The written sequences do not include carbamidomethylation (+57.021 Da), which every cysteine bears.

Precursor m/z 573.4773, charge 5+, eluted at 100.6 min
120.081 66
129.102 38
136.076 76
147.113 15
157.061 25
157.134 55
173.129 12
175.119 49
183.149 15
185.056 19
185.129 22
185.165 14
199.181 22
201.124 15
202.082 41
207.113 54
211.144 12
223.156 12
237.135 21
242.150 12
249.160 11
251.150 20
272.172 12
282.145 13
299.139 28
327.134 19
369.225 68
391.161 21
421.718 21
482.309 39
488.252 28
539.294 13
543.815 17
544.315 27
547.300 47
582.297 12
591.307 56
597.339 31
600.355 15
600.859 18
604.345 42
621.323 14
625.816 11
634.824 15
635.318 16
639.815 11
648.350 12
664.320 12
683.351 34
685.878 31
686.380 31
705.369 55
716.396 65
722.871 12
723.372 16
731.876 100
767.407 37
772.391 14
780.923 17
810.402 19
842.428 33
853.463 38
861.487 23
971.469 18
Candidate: SNSFNSTFEHHLPPSPLEHGTPFQR
Assignment confidence: highly likely, 90%
Chemical formula: C128H183N37O39 | Monoisotopic mass: 2862.3474 Da | Intensity explained: 39% | Cleavages seen: 11 of 24 | Neutral mass: 2862.350 Da
Annotation: 731.876 (y_13++), 120.081 (Imm-F), 591.307 (y_10++), 705.369 (y_6), 175.119 (y_1), 547.300 (y_4), 202.082 (b_2), 683.351 (y_12++), 842.428 (y_7), 488.252 (y_13+++), 421.718 (y_7++), 185.056 (b_2-NH3), 971.469 (y_8), 635.318 (internal PLEHGT), 723.372 (y_13-H2O++ isotope), 634.824 (y_11++), 621.323 (internal PPSPLE), 282.145 (internal PPS), 722.871 (y_13-H2O++), 582.297 (y_10-H2O++), 648.350 (y_5), 625.816 (y_11-H2O++)

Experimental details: Sample source (organism): Homo sapiens. Recorded for this sample: run type: fraction series; strain: HEK293; material: cells; dose: 250 µg peptide; fraction: 06. Protease: trypsin. Dissociation method: HCD.